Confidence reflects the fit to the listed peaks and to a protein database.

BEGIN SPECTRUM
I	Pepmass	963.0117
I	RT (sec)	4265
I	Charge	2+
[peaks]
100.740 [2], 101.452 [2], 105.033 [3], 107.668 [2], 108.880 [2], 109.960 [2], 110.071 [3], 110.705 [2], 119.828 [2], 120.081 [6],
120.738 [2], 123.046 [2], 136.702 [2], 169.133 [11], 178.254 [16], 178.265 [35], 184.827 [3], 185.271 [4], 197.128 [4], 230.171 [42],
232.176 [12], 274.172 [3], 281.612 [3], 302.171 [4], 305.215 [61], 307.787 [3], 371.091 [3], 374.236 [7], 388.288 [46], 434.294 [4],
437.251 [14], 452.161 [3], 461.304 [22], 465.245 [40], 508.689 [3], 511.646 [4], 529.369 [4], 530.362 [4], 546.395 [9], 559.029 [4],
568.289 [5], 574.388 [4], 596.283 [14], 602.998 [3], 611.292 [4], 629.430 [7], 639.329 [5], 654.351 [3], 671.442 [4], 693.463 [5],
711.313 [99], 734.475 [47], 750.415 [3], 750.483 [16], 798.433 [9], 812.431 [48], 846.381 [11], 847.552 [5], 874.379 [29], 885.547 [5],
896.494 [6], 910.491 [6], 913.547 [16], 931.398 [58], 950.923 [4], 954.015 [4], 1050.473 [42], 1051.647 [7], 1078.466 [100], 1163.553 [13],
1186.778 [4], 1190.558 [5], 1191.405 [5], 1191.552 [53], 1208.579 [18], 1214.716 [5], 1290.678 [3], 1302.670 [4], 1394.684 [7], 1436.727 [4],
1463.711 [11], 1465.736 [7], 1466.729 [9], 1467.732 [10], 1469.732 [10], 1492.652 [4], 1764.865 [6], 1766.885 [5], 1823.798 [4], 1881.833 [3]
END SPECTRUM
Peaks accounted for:
302.171 y3
734.475 y4
847.552 y5
1051.647 y7
1214.716 y8
465.245 b1
596.283 b2
711.313 b3
874.379 b4
931.398 b5
1078.466 b6
1191.552 b7
812.431 b8^2+
910.491 b10^2+
437.251 a1
568.289 a2
846.381 a4
1050.473 a6
1163.553 a7
954.015 precursor-18^2+
169.133 internal-PV-28
197.128 internal-PV
530.362 internal-K[+304.2071]P
546.395 internal-IK[+304.2071]
629.430 internal-K[+304.2071]PV
693.463 internal-FIK[+304.2071]
750.483 internal-GFIK[+304.2071]
120.081 imm(F)
305.215 intact tag
Peptide call: [+304.2071]-C[+57.0215]MDYGFIK[+304.2071]PVS - 99%
PTMs: a TMTpro tag on the N-terminus, carbamidomethylation on C1 and a TMTpro tag on K8 | Chemical formula: C75[13C]14H139N15[15N]4O23S2 | Calculated mass: 1924.0084 Da | Precursor mass error: +0.2 ppm | Matched intensity: 63% | Source protein: Protein unc-45 homolog B (Unc45b, Q8CGY6) | Location: 921-931 | Order not shown by the fragments: P9-V10

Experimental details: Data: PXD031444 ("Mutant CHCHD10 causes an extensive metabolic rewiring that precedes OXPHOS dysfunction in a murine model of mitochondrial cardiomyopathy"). The sample originates from Mus musculus. The proteins had been digested by trypsin. Note that the data were acquired on Orbitrap Fusion Lumos with HCD fragmentation.